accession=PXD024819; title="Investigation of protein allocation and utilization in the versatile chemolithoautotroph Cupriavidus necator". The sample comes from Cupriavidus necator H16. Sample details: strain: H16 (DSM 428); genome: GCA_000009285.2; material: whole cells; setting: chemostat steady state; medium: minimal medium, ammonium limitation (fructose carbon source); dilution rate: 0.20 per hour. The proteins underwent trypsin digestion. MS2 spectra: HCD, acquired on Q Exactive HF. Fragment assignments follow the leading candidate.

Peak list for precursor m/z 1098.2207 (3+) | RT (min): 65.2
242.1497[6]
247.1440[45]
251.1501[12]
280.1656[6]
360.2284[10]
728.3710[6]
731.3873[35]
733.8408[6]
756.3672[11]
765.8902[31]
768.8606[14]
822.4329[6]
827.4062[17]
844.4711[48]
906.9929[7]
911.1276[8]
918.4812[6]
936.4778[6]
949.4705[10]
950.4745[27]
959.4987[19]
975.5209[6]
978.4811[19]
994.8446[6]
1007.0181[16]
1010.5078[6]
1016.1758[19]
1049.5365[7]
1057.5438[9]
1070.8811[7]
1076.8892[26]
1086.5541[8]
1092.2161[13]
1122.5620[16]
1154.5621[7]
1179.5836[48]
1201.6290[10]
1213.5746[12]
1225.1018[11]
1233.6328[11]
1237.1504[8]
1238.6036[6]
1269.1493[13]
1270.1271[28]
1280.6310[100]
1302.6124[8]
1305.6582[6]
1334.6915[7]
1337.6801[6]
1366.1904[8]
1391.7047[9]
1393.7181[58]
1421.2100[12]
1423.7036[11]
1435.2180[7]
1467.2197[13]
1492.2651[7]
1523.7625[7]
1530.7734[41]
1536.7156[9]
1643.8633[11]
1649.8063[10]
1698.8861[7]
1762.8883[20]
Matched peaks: 731.3873 y6, 844.4711 y7, 959.4987 y8, 1122.5620 y9, 1179.5836 y10, 1280.6310 y11, 1393.7181 y12, 1530.7734 y13, 765.8902 y13²⁺, 1643.8633 y14, 822.4329 y14²⁺, 1233.6328 y21²⁺, 1269.1493 y22²⁺, 1337.6801 y23²⁺, 1366.1904 y24²⁺, 1423.7036 y25²⁺, 1467.2197 y26²⁺, 978.4811 y26³⁺, 1523.7625 y27²⁺, 1016.1758 y27³⁺, 247.1440 b2, 360.2284 b3, 756.3672 b7, 827.4062 b8, 1302.6124 b12, 1536.7156 b14, 768.8606 b14²⁺, 1649.8063 b15, 1762.8883 b16, 950.4745 b17²⁺, 1007.0181 b18²⁺, 1057.5438 b19²⁺, 1225.1018 b22²⁺, 1201.6290 y21-CH4SO²⁺, 1237.1504 y22-CH4SO²⁺, 1391.7047 y25-CH4SO²⁺, 1435.2180 y26-CH4SO²⁺, 1698.8861 b16-CH4SO, 728.3710 a7, 1076.8892 prec-CH4SO³⁺, 1092.2161 prec-H2O³⁺, 242.1497 internal LQ, 251.1501 internal LH
Candidate peptides: {"FVLSN(deam)GHASM(ox)LQYALLHLTGYDLPMSQLR": "98%"}
PTMs: deamidation on N5 and oxidation on M10
Monoisotopic mass: 3291.6420 Da
Mass error: -0.5 ppm
Matched intensity: 83%
Bonds covered: 18 of 28
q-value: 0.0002
Order taken from the database: F1-V2, S9-Q12, Y13-A14, P24-R29